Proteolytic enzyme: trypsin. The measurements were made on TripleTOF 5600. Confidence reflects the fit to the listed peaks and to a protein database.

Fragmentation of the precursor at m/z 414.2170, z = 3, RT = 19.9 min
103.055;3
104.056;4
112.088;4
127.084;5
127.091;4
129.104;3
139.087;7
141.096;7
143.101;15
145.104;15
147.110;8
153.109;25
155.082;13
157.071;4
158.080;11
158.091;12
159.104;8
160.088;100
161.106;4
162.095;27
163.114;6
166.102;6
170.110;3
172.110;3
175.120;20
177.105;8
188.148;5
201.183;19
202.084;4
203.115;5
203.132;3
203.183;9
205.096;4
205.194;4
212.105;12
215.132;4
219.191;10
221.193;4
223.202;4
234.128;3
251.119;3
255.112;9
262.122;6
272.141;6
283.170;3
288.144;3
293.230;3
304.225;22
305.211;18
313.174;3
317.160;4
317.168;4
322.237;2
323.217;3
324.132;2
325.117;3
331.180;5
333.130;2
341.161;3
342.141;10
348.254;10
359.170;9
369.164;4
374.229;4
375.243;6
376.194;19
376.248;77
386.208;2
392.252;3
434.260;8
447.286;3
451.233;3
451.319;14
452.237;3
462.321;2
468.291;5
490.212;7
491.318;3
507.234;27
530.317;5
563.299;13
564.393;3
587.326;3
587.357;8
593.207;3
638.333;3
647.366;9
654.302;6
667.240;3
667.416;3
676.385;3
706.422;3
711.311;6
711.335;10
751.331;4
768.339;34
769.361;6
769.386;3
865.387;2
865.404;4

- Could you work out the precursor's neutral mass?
  Applying (m/z − 1.00728) × 3 yields 1239.629 Da.

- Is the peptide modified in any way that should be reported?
  Reportable modification: yes; an iTRAQ 8-plex tag on the N-terminus.

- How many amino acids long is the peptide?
  A total of 9 residues.

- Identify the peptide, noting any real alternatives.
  {"[+304.2054]-APGGFMSNR": 0.99}

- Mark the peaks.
  175.120 -> y1, 376.194 -> y3, 507.234 -> y4, 654.302 -> y5, 711.335 -> y6, 768.339 -> y7, 865.404 -> y8, 376.248 -> b1, 530.317 -> b3, 587.357 -> b4, 158.091 -> y1-NH3, 272.141 -> y2-NH3, 359.170 -> y3-NH3, 490.212 -> y4-NH3, 751.331 -> y7-NH3, 348.254 -> a1, 212.105 -> internal PGG, 104.056 -> imm M, 112.088 -> imm R-NH3, 305.211 -> cleaved tag

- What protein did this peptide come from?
  N-terminal kinase-like protein (Scyl1, Q9EQC5), residues 263 to 271.

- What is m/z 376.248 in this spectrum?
  The ion b1 gives the peak at m/z 376.248; it corresponds to the first residue (A), charge 1+.

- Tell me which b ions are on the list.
  b1, b3 and b4.

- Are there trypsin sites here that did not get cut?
  Zero.